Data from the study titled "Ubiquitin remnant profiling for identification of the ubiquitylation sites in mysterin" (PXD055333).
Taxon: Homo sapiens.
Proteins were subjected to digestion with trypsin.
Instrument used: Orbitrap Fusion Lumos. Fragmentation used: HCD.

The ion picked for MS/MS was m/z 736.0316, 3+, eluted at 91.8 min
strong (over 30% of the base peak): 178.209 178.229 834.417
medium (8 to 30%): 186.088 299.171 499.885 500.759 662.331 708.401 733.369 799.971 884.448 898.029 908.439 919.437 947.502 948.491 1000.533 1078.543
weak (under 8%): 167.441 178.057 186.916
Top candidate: QK[GG]MQQLEQMLTALDQMR (confidence 0.90)
Theoretical neutral mass: 2205.0704 Da
Cleavages seen: 5 of 16
Marked peaks:
y5: 662.331
y6: 733.369
y7: 834.417
y8: 947.502
y9: 1078.543